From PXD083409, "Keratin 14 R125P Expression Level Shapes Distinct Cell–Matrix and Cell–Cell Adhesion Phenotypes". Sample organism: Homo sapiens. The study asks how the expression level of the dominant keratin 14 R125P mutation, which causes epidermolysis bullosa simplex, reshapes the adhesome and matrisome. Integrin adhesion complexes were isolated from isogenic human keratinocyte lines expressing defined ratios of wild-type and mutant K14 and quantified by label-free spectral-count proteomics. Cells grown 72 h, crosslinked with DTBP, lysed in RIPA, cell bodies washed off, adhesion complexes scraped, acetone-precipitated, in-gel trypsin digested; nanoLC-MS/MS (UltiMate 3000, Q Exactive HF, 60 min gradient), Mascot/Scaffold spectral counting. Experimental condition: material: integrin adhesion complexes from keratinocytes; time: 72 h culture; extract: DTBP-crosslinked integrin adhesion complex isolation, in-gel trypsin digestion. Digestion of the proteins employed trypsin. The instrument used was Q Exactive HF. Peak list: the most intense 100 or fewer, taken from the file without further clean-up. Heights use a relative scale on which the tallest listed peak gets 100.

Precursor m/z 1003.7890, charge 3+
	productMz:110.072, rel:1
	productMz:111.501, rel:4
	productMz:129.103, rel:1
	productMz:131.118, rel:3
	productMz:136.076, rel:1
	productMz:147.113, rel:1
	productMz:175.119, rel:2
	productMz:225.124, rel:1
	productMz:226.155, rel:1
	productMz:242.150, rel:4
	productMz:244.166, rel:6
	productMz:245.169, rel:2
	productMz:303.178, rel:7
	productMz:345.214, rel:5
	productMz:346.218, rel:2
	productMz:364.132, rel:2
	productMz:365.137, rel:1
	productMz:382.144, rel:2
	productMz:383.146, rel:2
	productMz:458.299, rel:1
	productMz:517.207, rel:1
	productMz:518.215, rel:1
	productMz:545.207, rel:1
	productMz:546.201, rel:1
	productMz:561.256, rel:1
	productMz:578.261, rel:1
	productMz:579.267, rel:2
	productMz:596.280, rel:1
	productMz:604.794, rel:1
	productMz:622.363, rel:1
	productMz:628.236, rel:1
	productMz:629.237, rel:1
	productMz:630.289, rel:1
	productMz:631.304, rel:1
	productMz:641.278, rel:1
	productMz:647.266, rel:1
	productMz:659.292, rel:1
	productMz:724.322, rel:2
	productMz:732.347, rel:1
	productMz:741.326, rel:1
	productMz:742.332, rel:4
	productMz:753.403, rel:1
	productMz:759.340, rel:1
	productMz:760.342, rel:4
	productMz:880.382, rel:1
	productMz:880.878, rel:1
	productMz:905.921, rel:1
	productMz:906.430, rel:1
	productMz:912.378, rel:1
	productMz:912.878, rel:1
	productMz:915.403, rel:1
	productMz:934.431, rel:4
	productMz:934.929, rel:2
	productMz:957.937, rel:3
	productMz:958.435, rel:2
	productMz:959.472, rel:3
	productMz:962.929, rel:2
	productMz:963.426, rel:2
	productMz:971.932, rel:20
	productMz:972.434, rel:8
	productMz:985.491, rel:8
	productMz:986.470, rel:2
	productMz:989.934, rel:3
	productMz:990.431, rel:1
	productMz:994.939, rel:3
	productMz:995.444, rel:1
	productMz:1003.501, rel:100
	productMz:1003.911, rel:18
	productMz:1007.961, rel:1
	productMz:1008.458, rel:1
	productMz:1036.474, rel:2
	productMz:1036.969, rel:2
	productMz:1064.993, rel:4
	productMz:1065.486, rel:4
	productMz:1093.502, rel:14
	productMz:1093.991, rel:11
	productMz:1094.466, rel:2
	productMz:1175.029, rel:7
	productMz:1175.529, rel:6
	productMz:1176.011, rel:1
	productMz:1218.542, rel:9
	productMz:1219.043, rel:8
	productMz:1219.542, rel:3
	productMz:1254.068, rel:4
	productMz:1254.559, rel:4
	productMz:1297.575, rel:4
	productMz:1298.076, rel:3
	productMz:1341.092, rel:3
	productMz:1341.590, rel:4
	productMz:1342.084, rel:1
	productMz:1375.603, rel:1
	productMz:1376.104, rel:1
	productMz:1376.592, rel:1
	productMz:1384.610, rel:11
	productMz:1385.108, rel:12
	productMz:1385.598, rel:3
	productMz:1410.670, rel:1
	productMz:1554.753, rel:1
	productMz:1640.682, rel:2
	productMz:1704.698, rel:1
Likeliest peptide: LQSSSASYGGGFGGGSC(cam)QLGGGR(me)GVSTC(cam)STR 85%
Modifications: carbamidomethylation on C17, methylation on R23 and carbamidomethylation on C28 | Molecular formula: C120H193N41O46S2 | Precursor error: -0.4 ppm | Intensity explained: 32% | Bond coverage: 14 of 30 | Protein: Keratin, type I cytoskeletal 13 (KRT13, P13646) | Organism: Homo sapiens | Observed mass: 3008.345 Da
Marked peaks:
- 136.076: immonium Y
- 175.119: y1
- 225.124: b2-NH3
- 242.150: b2
- 596.280: y12-NH3^2+
- 604.794: y12^2+
- 905.921: y18^2+
- 906.430: y18^2+ M+1
- 934.431: y19^2+
- 934.929: y19^2+ M+1
- 1007.961: y20^2+
- 1008.458: y20^2+ M+1
- 1036.474: y21^2+
- 1036.969: y21^2+ M+1
- 1064.993: y22^2+
- 1065.486: y22^2+ M+1
- 1093.502: y23^2+
- 1175.029: y24^2+
- 1175.529: y24^2+ M+1
- 1218.542: y25^2+
- 1219.043: y25^2+ M+1
- 1219.542: y25^2+ M+2
- 1254.068: y26^2+
- 1254.559: y26^2+ M+1
- 1297.575: y27^2+
- 1298.076: y27^2+ M+1
- 1341.092: y28^2+
- 1341.590: y28^2+ M+1
- 1342.084: y28^2+ M+2
- 1375.603: y29-H2O^2+
- 1376.104: y29-H2O^2+ M+1
- 1384.610: y29^2+
- 1385.108: y29^2+ M+1
- 1385.598: y29^2+ M+2